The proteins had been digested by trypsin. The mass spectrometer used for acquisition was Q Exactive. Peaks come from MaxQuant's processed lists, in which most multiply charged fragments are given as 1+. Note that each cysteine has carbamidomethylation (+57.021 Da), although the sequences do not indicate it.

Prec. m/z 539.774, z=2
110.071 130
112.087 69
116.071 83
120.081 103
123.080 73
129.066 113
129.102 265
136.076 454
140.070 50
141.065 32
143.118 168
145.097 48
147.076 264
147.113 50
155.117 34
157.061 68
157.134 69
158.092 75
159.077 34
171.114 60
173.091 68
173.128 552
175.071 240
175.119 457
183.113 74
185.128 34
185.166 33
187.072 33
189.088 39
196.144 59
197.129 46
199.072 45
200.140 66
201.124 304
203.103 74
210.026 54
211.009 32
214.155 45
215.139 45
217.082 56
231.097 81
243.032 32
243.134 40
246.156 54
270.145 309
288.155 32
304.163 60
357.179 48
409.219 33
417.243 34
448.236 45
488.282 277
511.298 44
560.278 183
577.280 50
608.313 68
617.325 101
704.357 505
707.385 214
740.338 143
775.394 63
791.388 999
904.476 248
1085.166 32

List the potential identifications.
SSLSSEALER
ID confidence: confident

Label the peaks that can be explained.
y(1) +R at 175.12, y(2) +E at 304.16, y(3) +L at 417.24, y(4) +A at 488.28, y(5) +E at 617.33, y(6) +S at 704.36, y(7) +S at 791.39, y(8) +L at 904.48, b(2) +SS at 175.07, b(3) +L at 288.16, y(1)-17 at 158.09, b(2)-18 at 157.06, b(3)-18 at 270.15, b(4)-18 at 357.18, a(2) at 147.08, int. AL-28 at 157.13, int. SL-28 at 173.13, int. SL-18 at 183.11, int. AL at 185.13, int. SE-28 at 189.09, int. SE-18 at 199.07, int. SL at 201.12, int. LE-28 at 215.14, int. SE at 217.08, int. LE at 243.13, imm. R-17 at 112.09

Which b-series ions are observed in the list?
b2 and b3.

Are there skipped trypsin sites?
It has none.

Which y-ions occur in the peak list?
y1, y2, y3, y4, y5, y6, y7 and y8.